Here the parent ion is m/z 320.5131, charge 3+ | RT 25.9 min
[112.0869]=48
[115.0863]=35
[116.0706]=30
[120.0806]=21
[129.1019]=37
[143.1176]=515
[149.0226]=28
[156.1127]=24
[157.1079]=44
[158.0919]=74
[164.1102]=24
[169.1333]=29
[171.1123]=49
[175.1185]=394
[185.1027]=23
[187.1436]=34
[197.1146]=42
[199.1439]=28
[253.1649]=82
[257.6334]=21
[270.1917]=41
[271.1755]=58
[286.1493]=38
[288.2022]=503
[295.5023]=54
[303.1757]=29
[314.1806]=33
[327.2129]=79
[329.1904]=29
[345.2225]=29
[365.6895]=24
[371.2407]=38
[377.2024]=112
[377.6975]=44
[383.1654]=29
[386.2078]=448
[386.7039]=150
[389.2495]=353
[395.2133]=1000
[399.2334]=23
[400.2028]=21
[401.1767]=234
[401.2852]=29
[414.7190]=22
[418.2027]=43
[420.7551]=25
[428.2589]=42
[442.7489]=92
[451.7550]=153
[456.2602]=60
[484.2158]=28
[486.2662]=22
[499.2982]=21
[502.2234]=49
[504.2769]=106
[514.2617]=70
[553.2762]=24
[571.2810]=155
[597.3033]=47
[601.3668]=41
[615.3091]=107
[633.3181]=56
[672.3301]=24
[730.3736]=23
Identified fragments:
mz,ion
175.1185,y1
288.2022,y2
389.2495,y3
504.2769,y4
633.3181,y5
395.2133,y6++
451.7550,y7++
171.1123,b2
327.2129,b3
164.1102,b3++
456.2602,b4
571.2810,b5
672.3301,b6
157.1079,y1-H2O
158.0919,y1-NH3
270.1917,y2-H2O
271.1755,y2-NH3
371.2407,y3-H2O
486.2662,y4-H2O
615.3091,y5-H2O
386.2078,y6-H2O++
386.7039,y6-NH3++
442.7489,y7-H2O++
553.2762,b5-H2O
143.1176,a2
428.2589,a4
286.1493,int. RE
383.1654,int. RED-H2O
399.2334,int. LRE
401.1767,int. RED
502.2234,int. REDT
514.2617,int. LRED
112.0869,imm. R-NH3
Assignment: GLREDTLR 99%
Modified residues: none | Precursor error: -2.2 ppm | Bonds covered: 7 of 7 | Neutral mass: 958.517 Da

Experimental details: The sample analysed here came from Homo sapiens. MS2 fragmentation method: HCD.